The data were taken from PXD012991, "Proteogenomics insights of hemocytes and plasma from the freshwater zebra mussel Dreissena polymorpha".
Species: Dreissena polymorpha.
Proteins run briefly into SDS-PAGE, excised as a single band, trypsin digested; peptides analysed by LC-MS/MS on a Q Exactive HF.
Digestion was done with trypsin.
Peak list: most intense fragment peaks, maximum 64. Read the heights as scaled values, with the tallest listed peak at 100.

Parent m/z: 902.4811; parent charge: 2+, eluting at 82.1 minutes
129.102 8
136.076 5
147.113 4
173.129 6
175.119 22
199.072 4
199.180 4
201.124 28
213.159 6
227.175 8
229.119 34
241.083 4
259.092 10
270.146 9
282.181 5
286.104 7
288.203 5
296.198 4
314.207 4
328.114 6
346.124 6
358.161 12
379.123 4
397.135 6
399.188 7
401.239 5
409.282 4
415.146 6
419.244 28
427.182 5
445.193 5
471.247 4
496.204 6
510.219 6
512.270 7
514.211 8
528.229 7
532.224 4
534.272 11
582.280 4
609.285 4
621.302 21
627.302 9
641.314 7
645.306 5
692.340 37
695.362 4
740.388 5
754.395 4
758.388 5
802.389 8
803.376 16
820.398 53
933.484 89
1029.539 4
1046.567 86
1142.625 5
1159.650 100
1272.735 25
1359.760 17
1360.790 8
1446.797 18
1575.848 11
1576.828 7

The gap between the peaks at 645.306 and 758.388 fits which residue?
That is a gap of 113.082, so it matches leucine or isoleucine (L/I) (residue mass 113.084).

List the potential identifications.
VEESSILLLQASDMLR (99%)

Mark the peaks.
y1 = 175.119, internal IL-28 = 199.180, a2 = 201.124, internal IL = 227.175, b2 = 229.119, internal EE-18 = 241.083, internal EE = 259.092, y2 = 288.203, internal SIL-18 = 296.198, internal SIL = 314.207, internal EES-18 = 328.114, internal EES = 346.124, b3 = 358.161, internal SSIL = 401.239, y3 = 419.244, b4-18 = 427.182, b4 = 445.193, b5-18 = 514.211, b5 = 532.224, y4 = 534.272, y5 = 621.302, b6-18 = 627.302, b6 = 645.306, y6 = 692.340, b7-18 = 740.388, b7 = 758.388, y7-18 = 802.389, y7-17 = 803.376, y7 = 820.398, y8 = 933.484, y9-17 = 1029.539, y9 = 1046.567, y10-17 = 1142.625, y10 = 1159.650, y11 = 1272.735, y12 = 1359.760, y13 = 1446.797, y14 = 1575.848

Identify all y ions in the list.
y1, y2, y3, y4, y5, y6, y7, y8, y9, y10, y11, y12, y13 and y14.

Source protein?
Vinculin (DPMN_012852, A0A9D4N7T8), residues 61 to 76.